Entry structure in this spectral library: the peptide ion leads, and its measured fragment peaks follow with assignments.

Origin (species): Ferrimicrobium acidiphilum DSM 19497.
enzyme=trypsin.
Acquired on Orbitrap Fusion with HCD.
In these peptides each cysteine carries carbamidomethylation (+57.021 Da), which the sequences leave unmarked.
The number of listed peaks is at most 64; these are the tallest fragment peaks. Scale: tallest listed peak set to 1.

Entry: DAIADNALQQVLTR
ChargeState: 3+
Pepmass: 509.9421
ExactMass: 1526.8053
mass: [135.528,151.821,173.383,187.071,187.401,200.139,201.123,301.115,375.057,389.253,468.532,488.317,560.495,616.382,671.300,676.342,677.344,744.439,789.428,790.430,857.520,928.550,1298.370]
i: [0.13,0.17,0.72,0.24,0.18,0.47,0.27,0.20,0.18,0.47,0.23,0.26,0.18,0.83,0.37,0.41,0.50,1.00,0.44,0.77,0.24,0.27,0.25]
annotation: [null,null,null,"b2",null,null,null,"internal ADN",null,"y3",null,"y4",null,"y5","b7",null,null,"y6",null,null,"y7","y8",null]
Conf.: 99%

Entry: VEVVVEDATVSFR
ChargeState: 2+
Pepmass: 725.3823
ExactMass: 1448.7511
mass: [127.662,135.208,149.887,171.150,173.393,197.219,199.144,201.124,229.119,235.999,311.571,328.188,399.260,409.221,427.255,556.299,609.334,680.375,795.402,924.447,1023.514,1122.583,1221.652]
i: [0.03,0.03,0.03,0.04,0.40,0.04,0.06,0.07,0.44,0.04,0.04,0.47,0.07,0.12,0.24,0.07,0.09,0.12,0.24,0.72,1.00,0.53,0.24]
annotation: [null,null,null,"internal VV-CO",null,null,"internal VV","a2","b2",null,null,"b3","a4","y3","b4",null,"y5","y6","y7","y8","y9","y10","y11"]
Conf.: 99%

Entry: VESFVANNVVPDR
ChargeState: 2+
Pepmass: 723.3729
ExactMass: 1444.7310
mass: [130.041,131.145,175.118,187.144,201.087,201.123,207.112,219.149,229.118,235.108,236.411,261.091,298.140,301.161,316.151,334.176,344.127,346.139,362.138,364.149,364.260,370.169,387.199,399.199,417.214,435.225,445.208,457.208,463.218,486.267,498.270,516.244,534.275,544.279,555.289,562.288,585.336,668.370,699.379,715.359,769.420,813.422,843.430,844.412,845.428,861.418,867.432,870.469,884.459,915.480,925.452,943.446,960.483,971.515,976.499,983.528,1084.601,1130.596,1185.654,1201.601,1217.628,1346.667,1357.639]
i: [0.02,0.02,0.12,0.02,0.03,0.19,0.04,0.03,0.25,0.06,0.02,0.07,0.10,0.03,0.12,0.07,0.06,0.04,0.11,0.03,0.02,0.04,0.77,0.05,0.06,0.06,0.13,0.02,0.08,0.28,0.03,0.04,0.04,0.04,0.30,0.03,0.11,0.07,0.19,0.03,0.12,0.38,0.03,0.04,0.03,0.05,0.07,0.15,1.00,0.04,0.03,0.03,0.06,0.33,0.03,0.51,0.06,0.17,0.09,0.04,0.50,0.04,0.03]
annotation: [null,null,"y1",null,null,"a2","internal SF-CO",null,"b2","internal SF",null,null,"b3-H2O",null,"b3","internal SFV",null,"internal ESF-H2O",null,"internal ESF",null,"y3-NH3","y3","internal VANN",null,"a4","b4-H2O",null,"b4","y4",null,null,null,"b5-H2O",null,"b5","y5",null,"y6",null,null,"y7",null,null,null,"b8","y8-NH3",null,"y8",null,null,"b9-NH3","b9",null,null,"y9",null,"y10",null,null,"y11","y12",null]
Conf.: 99%

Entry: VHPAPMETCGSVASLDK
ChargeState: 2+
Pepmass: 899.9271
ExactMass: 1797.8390
mass: [147.113,166.061,169.097,209.140,220.108,237.135,262.140,263.114,326.172,345.214,375.226,405.226,416.252,427.221,462.258,533.295,651.349,697.821,699.339,733.336,743.414,772.865,776.414,781.866,785.413,835.935,836.425,841.392,842.420,844.457,850.397,878.462,890.968,936.448,957.536,972.545,1030.448,1037.497,1038.518,1101.491,1125.467,1126.469,1166.535,1173.614,1244.651,1248.527,1266.585,1297.584,1301.694,1337.589,1338.614,1343.733,1376.631,1383.696,1394.632,1397.672,1416.620,1454.752,1465.675,1544.688,1562.721,1564.699,1569.808,1652.747]
i: [0.02,0.10,0.02,0.06,0.11,0.49,0.02,0.02,0.01,0.08,0.01,0.11,0.02,0.01,0.03,0.02,0.09,0.35,0.01,0.03,0.02,0.02,0.03,0.66,0.14,0.04,0.02,0.05,0.01,0.04,0.09,0.01,0.11,0.02,0.02,0.01,0.02,0.06,0.02,0.02,0.01,0.03,0.04,0.06,0.06,0.02,0.02,0.02,0.05,0.02,0.01,0.02,0.02,0.02,0.36,0.03,0.03,0.06,0.06,0.03,1.00,0.01,0.05,0.01]
annotation: ["y1",null,"internal PA","a2",null,"b2","y2",null,null,null,"y3","b4",null,null,"y4","y5",null,"y13++",null,"y14++",null,"y15-H2O++","y8","y15++",null,null,null,"y16-H2O++",null,null,"y16++",null,null,"y9",null,null,null,"y10",null,null,null,null,"y11",null,null,null,null,"y12",null,"b13",null,null,"y13-H2O",null,"y13",null,null,null,"y14",null,"y15",null,null,"b16"]
Conf.: 99%

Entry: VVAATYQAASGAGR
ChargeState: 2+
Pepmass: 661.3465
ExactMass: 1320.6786
mass: [129.809,132.714,133.415,152.057,171.149,173.407,192.077,267.293,270.183,447.237,589.306,609.326,717.367,760.208,820.856,880.431,981.473,1052.528,1123.558]
i: [0.19,0.18,0.17,0.39,0.29,0.66,0.39,0.28,0.33,0.31,0.48,0.26,0.53,0.27,0.29,0.86,0.50,0.49,1.00]
annotation: [null,null,null,null,"a2",null,null,null,"b3","y5","y7",null,"y8",null,null,"y9","y10","y11","y12"]
Conf.: 99%